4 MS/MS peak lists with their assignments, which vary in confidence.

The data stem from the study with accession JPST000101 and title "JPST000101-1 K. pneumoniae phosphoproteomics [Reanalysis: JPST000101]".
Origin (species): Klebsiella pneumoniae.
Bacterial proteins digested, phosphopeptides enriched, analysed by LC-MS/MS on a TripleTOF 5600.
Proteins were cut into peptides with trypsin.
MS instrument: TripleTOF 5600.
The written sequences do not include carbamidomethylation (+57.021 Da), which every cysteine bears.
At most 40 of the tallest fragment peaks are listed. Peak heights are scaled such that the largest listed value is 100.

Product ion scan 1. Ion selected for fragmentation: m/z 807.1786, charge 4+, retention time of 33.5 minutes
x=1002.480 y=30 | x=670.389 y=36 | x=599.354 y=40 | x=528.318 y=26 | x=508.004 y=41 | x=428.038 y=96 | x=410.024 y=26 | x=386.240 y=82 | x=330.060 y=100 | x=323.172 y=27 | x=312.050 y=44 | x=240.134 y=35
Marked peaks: y(4) 386.24; y(6) 528.32; y(7) 599.35; y(8) 670.39; int(AAP) 240.13
ID: TSVSESKPVATAQSKPTTTTAAPAATAAAAAPAAK (weak, 60%)

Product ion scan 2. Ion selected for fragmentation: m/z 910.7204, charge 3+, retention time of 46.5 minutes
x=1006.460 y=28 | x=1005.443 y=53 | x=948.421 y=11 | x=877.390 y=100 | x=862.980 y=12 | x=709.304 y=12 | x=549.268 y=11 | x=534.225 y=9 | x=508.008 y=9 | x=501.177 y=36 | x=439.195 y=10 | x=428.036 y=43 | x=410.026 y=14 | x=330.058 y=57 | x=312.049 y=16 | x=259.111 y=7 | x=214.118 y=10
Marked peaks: y(5) 549.27; y(6) 709.30; y(8) 877.39; y(8)++ 439.20; y(9) 948.42; y(10) 1005.44; b(2) 214.12; int(PACGD) 501.18
ID: NVGSFDNSDENVGSGM[Oxidation]VGAPACGDVMK (weak, 60%)

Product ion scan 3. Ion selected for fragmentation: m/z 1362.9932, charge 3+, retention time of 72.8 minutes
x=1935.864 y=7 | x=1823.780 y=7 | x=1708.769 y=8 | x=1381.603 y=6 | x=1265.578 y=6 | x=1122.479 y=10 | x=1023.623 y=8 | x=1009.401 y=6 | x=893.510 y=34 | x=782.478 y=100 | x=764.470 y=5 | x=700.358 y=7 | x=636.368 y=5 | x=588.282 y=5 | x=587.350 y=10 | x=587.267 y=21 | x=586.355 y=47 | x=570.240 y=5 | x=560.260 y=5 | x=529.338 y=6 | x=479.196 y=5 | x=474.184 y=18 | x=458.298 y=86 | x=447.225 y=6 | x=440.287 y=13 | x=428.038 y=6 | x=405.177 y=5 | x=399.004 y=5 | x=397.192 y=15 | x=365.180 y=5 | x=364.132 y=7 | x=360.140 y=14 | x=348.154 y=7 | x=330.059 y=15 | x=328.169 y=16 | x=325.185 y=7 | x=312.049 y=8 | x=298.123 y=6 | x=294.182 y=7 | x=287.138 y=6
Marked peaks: y(4) 458.30; y(5) 529.34; y(6) 586.36; y(8) 782.48; y(10) 1023.62; b(4) 479.20; y(4)-H2O 440.29; y(8)-H2O 764.47; y(9)-NH3 893.51; b(3)-H2O 364.13; b(5)-H2O 560.26; int(PVP) 294.18; int(QPV) 325.19; int(MPV) 328.17; int(PMM) 360.14; int(QEF) 405.18; int(PMMN) 474.18; int(PMMNI) 587.27; int(PMMNII) 700.36
ID: YSMPVPMMNIINGGEHADNNVDIQEFM[Oxidation]IQPVGAPTLK (very weak, 20%); YSMPVPMM[Oxidation]NIINGGEHADNNVDIQEFMIQPVGAPTLK (very weak, 20%); YSMPVPM[Oxidation]MNIINGGEHADNNVDIQEFMIQPVGAPTLK (very weak, 20%)

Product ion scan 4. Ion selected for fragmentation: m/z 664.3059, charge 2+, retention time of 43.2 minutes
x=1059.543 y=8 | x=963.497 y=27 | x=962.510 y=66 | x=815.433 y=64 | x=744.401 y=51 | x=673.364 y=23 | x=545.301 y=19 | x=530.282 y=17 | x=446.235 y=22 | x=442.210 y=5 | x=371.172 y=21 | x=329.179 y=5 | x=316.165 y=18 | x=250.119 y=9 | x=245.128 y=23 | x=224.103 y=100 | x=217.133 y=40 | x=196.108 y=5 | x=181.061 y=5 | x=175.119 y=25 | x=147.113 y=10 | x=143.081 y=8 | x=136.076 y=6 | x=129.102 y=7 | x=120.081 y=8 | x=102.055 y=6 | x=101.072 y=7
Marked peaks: y(1) 175.12; y(4) 446.24; y(5) 545.30; y(6) 673.36; y(7) 744.40; y(8) 815.43; y(9) 962.51; y(10) 1059.54; y(10)++ 530.28; int(AA) 143.08; int(PF-CO) 217.13; int(PF) 245.13; int(PFA) 316.17; immonium Q 101.07; immonium E 102.06; immonium F 120.08
ID: ST[Phospho]PFAAQVAAER (weak, 60%); S[Phospho]TPFAAQVAAER (weak, 40%)